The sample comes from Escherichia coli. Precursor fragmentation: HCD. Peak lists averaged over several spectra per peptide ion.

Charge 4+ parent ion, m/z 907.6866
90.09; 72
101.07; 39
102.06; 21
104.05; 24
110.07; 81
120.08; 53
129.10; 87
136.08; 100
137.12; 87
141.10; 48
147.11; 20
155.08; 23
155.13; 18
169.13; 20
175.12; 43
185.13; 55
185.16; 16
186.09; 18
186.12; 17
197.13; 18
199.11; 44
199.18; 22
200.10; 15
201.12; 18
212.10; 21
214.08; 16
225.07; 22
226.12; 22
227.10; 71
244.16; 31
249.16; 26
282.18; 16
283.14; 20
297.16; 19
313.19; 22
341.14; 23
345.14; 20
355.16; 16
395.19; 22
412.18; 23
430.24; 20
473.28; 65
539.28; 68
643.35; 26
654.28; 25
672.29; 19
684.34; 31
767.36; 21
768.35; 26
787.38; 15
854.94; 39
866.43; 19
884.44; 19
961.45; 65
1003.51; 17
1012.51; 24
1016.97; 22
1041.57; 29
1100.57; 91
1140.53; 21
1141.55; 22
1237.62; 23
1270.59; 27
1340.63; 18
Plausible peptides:
1. QATGADQLVPAPEAGATQPAEFHCHPSNTIN(+0.98)ALNR [0.70]
2. QATGADQLVPAPEAGATQPAEFHCHPSN(+0.98)TINALNR [0.15]
Protein match: Low-affinity inorganic phosphate transporter PitA (pitA, P0AFJ7)
Position in protein: 283-317
Taxon: Escherichia coli
Annotation for the first candidate: a1 = 101.07; E immonium = 102.06; H immonium = 110.07; F immonium = 120.08; y1 = 175.12; b2 = 200.10; b3-H2O = 283.14; internal-QPA = 297.16; b4-NH3 = 341.14; internal-TGAD = 345.14; internal-PEAG = 355.16; internal-PAPE = 395.19; b5-NH3 = 412.18; y4 = 473.28; b7-H2O = 654.28; b7 = 672.29; b8-H2O = 767.36; b8-NH3 = 768.35; b9-H2O = 866.43; b9 = 884.44; y17^2 = 961.45; y9 = 1003.51; y18-NH3^2 = 1016.97; y10 = 1100.57; y11 = 1237.62; y12 = 1340.63